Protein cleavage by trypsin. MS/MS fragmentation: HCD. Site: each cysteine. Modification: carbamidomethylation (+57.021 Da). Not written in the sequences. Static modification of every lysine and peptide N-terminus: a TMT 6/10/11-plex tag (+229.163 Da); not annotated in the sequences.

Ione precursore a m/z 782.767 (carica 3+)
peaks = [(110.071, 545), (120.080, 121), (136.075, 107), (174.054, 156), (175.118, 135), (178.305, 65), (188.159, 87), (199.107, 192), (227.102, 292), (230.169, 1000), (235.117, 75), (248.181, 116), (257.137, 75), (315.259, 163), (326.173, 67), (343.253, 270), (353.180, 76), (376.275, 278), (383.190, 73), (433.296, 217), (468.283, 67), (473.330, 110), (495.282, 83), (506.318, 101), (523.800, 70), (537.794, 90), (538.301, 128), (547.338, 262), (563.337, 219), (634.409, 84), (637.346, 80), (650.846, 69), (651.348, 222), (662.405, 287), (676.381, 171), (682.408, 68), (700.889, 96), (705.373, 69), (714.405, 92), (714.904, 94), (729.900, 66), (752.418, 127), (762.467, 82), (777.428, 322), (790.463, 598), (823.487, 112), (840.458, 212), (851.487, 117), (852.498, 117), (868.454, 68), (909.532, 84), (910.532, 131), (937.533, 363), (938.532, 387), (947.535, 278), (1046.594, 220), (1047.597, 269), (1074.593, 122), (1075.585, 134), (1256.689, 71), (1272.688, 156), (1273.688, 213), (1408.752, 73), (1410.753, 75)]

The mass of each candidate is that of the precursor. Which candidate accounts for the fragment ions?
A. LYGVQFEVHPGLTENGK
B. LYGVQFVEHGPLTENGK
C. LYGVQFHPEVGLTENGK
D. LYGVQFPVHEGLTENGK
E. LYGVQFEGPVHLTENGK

C (LYGVQFHPEVGLTENGK). A count of matched b and y ions gives 13 for A, 12 for B, 18 for C, 13 for D and 12 for E.

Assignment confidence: 0.99
Interpreted peaks:
  110.071 imm. H
  120.080 imm. F
  136.075 imm. Y
  199.107 int. PE-CO
  227.102 int. PE
  230.169 intact tag
  235.117 int. HP
  315.259 a1
  326.173 int. PEV
  343.253 b1
  376.275 y1
  383.190 int. PEVG
  433.296 y2
  506.318 b2
  523.800 y8++
  537.794 b7++
  547.338 y3
  563.337 b3
  634.409 a4
  650.846 b9++
  662.405 b4
  676.381 y4
  762.467 a5
  777.428 y5
  790.463 b5
  909.532 a6
  937.533 b6
  938.532 b6 isotope
  947.535 y7
  1046.594 y8
  1047.597 y8 isotope
  1074.593 b7
  1272.688 y10
  1273.688 y10 isotope